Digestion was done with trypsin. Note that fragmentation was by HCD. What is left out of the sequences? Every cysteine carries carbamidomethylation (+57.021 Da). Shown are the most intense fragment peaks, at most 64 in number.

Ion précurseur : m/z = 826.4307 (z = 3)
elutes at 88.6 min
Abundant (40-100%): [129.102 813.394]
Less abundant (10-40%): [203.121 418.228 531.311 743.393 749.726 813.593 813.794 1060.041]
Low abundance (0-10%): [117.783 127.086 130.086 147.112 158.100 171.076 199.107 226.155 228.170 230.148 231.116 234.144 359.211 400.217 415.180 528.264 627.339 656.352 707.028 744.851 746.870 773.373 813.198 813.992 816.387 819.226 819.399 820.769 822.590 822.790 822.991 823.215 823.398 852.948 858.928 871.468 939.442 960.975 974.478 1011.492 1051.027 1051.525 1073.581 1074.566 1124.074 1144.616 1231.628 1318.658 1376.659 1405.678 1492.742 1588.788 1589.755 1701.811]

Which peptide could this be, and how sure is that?
1. MVKPTTDLVSSSSATTKPDIPSSK (confidence 99%)

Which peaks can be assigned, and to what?
mz,ion
129.102,y1-H2O
130.086,y1-NH3
147.112,y1
203.121,a2
231.116,b2
234.144,y2
359.211,b3
400.217,y4-H2O
415.180,PTTD internal
418.228,y4
528.264,PTTDL internal
531.311,y5
707.028,y21 3+
743.393,y7
746.870,y15 2+
749.726,y22 3+
773.373,b7
852.948,y17 2+
960.975,y19 2+
1051.027,y21-H2O 2+
1051.525,y21-NH3 2+
1060.041,y21 2+
1073.581,y10
1124.074,y22 2+
1144.616,y11
1492.742,y15
1588.788,b16-H2O
1589.755,b16-NH3